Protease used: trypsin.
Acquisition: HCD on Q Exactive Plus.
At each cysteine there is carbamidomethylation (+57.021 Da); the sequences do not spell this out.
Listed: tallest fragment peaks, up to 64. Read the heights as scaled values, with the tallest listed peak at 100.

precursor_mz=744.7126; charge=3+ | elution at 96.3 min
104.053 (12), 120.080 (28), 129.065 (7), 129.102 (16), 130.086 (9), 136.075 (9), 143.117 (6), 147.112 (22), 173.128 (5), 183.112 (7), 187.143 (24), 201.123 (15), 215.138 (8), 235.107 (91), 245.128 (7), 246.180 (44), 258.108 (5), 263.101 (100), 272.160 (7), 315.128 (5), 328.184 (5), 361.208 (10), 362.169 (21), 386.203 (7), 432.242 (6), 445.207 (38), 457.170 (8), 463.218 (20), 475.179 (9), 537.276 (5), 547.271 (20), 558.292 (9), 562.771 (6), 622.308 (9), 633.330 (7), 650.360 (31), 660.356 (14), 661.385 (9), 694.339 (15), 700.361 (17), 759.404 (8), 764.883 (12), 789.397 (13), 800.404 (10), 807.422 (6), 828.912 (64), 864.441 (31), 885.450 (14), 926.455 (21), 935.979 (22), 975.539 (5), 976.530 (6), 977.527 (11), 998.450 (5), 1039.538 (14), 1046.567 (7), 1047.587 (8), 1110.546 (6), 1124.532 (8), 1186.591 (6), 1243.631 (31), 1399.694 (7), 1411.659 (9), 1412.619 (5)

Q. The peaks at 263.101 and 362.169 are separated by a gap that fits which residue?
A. The difference is 99.068, which corresponds to valine (V), residue mass 99.068.

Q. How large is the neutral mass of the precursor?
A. 2231.116 Da, obtained as 3 × (m/z − 1.00728).

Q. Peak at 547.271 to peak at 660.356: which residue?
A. The distance between the peaks is 113.085, which fits the residue mass of leucine or isoleucine (L/I), 113.084.

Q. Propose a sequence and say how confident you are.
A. {"DFVTIGAEGVGFIHEIGEDVK": "99%"}

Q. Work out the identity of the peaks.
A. 120.080 is imm(F); 129.065 is int. GA; 129.102 is y1-H2O+; 130.086 is y1-NH3+; 147.112 is y1+; 173.128 is int. VT-CO; 183.112 is int. VT-H2O; 187.143 is int. TI-CO; 201.123 is int. VT; 215.138 is int. TI; 235.107 is a2+; 246.180 is y2+; 258.108 is int. GAE; 263.101 is b2+; 272.160 is int. TIG; 315.128 is int. GAEG; 361.208 is y3+; 362.169 is b3+; 445.207 is b4-H2O+; 463.218 is b4+; 547.271 is y5+; 558.292 is b5-H2O+; 660.356 is y6+; 700.361 is y13++; 764.883 is y14++; 789.397 is y7+; 800.404 is y15++; 828.912 is y16++; 885.450 is y17++; 926.455 is y8+; 935.979 is y18++; 1039.538 is y9+; 1243.631 is y11+

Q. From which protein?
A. Uncharacterized protein (AXG93_1626s1070, A0A176W7N7), residues 90 to 110.

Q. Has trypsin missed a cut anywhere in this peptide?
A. No site was missed.

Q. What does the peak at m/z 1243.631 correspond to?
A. m/z 1243.631 = y11+; the last 11 residues (GFIHEIGEDVK), charge 1+.